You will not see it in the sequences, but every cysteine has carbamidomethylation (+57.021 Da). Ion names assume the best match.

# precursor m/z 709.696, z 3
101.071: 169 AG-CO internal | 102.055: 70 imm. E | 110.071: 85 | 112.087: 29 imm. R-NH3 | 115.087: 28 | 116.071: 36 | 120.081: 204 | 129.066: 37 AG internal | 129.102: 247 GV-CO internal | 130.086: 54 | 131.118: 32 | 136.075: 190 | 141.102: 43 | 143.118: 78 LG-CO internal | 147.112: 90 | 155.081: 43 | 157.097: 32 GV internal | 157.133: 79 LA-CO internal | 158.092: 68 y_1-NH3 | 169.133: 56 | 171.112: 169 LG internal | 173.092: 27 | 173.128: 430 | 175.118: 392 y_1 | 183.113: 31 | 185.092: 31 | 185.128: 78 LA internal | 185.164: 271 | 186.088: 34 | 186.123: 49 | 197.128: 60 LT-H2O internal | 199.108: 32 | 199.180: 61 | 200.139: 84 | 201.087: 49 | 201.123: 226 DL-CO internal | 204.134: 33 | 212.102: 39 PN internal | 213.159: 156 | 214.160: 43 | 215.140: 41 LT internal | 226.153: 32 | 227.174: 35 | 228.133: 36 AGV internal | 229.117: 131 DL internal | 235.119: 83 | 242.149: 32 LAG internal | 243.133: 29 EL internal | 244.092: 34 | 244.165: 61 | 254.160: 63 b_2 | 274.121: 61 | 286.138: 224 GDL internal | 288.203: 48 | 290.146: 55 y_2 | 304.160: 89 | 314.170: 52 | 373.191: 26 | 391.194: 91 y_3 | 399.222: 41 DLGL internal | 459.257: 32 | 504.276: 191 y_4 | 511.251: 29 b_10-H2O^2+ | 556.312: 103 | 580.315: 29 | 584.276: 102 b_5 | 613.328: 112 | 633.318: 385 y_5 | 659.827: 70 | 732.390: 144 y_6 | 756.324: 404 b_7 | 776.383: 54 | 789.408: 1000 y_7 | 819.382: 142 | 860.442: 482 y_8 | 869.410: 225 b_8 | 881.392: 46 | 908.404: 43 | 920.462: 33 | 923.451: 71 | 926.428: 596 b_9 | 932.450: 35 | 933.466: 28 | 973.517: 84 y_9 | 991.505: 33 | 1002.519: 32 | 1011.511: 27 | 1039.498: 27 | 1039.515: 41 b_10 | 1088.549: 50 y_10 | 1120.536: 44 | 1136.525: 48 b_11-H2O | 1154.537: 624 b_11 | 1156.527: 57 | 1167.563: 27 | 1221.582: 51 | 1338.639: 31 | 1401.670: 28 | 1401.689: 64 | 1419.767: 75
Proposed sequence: RPNTDGDLGLDLAGVELTDR (confident, 99%)
PTMs: none
Chemical formula: C88H147N27O34
Intensity explained: 63%
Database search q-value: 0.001
Residues the ladder does not order: R1-P2, N3-D5, G6-D7

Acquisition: The peptides result from digestion with trypsin. Spectra from Q Exactive. The software merged each recognised isotope cluster into one peak at charge 1.